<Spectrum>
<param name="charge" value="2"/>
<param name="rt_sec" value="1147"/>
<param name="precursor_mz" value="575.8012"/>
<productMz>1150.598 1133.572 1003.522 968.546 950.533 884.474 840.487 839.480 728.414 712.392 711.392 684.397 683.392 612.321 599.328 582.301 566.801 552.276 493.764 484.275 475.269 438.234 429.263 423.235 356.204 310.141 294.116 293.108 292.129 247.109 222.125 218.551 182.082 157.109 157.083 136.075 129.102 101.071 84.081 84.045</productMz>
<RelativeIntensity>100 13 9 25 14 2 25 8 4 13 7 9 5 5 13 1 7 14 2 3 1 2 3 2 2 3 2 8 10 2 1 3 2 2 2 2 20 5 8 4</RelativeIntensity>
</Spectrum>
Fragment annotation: y3 = 423.235, y4 = 552.276, b3 = 356.204, b5 = 599.328, b7 = 884.474, b5-NH3 = 582.301, p-H2O^2 = 566.801, p = 1150.598, imm(E-H2O) = 84.045, imm(K-NH3) = 84.081, imm(Q) = 101.071
Matches: {"RQAKDERTF": "90%"}
Modified residues: none
Formula: C48H79N17O16
Precursor mass error: -1.1 ppm
Share of listed intensity explained: 44%
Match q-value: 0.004
Protein match: Myosin-10 (MYH10, P35580)
Position in protein: 273-281
Neutral mass: 1149.588 Da
Order not fixed by the main ion series: R1-A3, K4-D5, T8-F9
Probably mixed in: AQRQQVKQY (2+), giving y1 = 182.082, y2 = 310.141, y3 = 438.234, b5 = 612.321, b6 = 711.392, b7 = 839.480

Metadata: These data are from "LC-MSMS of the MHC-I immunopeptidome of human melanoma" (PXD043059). This sample is of Homo sapiens origin. Experimental condition: extract: MHC class I immunoprecipitated peptides. No protease was added before measurement. Note that the instrument was orbitrap.